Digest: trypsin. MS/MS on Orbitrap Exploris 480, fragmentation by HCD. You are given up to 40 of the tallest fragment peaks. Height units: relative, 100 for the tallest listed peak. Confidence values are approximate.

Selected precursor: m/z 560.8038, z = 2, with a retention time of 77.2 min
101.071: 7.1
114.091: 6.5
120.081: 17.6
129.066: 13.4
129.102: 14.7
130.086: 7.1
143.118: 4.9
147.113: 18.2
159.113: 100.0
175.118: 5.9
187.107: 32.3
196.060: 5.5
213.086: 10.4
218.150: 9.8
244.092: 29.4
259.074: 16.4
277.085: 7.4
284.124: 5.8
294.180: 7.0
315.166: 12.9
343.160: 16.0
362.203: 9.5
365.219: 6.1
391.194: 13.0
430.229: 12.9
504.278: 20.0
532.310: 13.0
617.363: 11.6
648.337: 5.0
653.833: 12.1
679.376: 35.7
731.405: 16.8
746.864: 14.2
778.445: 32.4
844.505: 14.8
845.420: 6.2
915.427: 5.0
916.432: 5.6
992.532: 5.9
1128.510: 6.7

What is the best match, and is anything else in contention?
GADVVFGLSQK
Estimated probability: 0.99
Runners-up: none

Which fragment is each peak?
- 679.376: y6
- 778.445: y7
- 244.092: b3
- 147.113: y1
- 120.081: F immonium
- 343.160: b4
- 129.102: y1-H2O
- 129.066: b2
- 532.310: y5
- 315.166: a4
- 362.203: y3
- 130.086: y1-NH3
- 101.071: a2
- 992.532: y9
Likely interfering peptide: EM[Oxidation]LNILSER, 2+, precursor 560.79. Ions: y1 175.118, b2 277.085, y3 391.194, y4 504.278, y5 617.363, y6 731.405